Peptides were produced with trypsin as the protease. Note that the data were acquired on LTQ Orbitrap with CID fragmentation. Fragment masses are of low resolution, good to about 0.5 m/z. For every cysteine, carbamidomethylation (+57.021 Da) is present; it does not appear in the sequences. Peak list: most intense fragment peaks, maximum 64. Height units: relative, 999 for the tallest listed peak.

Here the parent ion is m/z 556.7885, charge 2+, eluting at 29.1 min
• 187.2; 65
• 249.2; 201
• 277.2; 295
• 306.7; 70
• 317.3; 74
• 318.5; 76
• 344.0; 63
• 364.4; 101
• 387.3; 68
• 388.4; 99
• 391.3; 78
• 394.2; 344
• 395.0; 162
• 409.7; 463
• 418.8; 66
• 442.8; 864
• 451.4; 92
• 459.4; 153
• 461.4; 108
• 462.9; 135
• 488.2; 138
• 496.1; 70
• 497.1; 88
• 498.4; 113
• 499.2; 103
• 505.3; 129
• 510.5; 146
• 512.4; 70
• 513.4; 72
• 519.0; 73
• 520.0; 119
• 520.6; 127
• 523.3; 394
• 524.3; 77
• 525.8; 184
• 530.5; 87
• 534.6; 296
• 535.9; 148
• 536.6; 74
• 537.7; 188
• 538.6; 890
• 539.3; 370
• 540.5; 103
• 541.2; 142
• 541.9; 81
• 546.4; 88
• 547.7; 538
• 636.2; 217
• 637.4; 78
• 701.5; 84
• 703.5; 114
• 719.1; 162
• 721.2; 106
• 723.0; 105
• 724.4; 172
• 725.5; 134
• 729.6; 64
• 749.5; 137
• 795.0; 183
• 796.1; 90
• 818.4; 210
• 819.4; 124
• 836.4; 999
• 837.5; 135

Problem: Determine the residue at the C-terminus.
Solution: Lysine (K).

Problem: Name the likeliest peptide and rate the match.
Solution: LYSLLESCK
Confidence in the match: secure
Close rivals: none in contention

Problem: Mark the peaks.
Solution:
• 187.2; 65 n/a
• 249.2; 201 a2
• 277.2; 295 b2
• 306.7; 70 n/a
• 317.3; 74 n/a
• 318.5; 76 n/a
• 344.0; 63 n/a
• 364.4; 101 n/a
• 387.3; 68 n/a
• 388.4; 99 n/a
• 391.3; 78 n/a
• 394.2; 344 y3
• 395.0; 162 n/a
• 409.7; 463 n/a
• 418.8; 66 y7++
• 442.8; 864 n/a
• 451.4; 92 n/a
• 459.4; 153 n/a
• 461.4; 108 n/a
• 462.9; 135 n/a
• 488.2; 138 n/a
• 496.1; 70 n/a
• 497.1; 88 n/a
• 498.4; 113 n/a
• 499.2; 103 n/a
• 505.3; 129 n/a
• 510.5; 146 n/a
• 512.4; 70 n/a
• 513.4; 72 n/a
• 519.0; 73 n/a
• 520.0; 119 n/a
• 520.6; 127 n/a
• 523.3; 394 y4
• 524.3; 77 y4 isotope
• 525.8; 184 n/a
• 530.5; 87 n/a
• 534.6; 296 n/a
• 535.9; 148 n/a
• 536.6; 74 n/a
• 537.7; 188 n/a
• 538.6; 890 n/a
• 539.3; 370 n/a
• 540.5; 103 n/a
• 541.2; 142 n/a
• 541.9; 81 n/a
• 546.4; 88 n/a
• 547.7; 538 prec-H2O++
• 636.2; 217 y5
• 637.4; 78 y5 isotope
• 701.5; 84 b6-H2O
• 703.5; 114 n/a
• 719.1; 162 n/a
• 721.2; 106 n/a
• 723.0; 105 n/a
• 724.4; 172 n/a
• 725.5; 134 n/a
• 729.6; 64 n/a
• 749.5; 137 y6
• 795.0; 183 n/a
• 796.1; 90 n/a
• 818.4; 210 y7-H2O
• 819.4; 124 n/a
• 836.4; 999 y7
• 837.5; 135 y7 isotope

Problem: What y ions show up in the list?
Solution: y3, y4, y5, y6 and y7.

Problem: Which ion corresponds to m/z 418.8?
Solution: At m/z 418.8: y7++, corresponding to the last 7 residues (SLLESCK), charge 2+.

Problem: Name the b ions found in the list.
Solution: b2.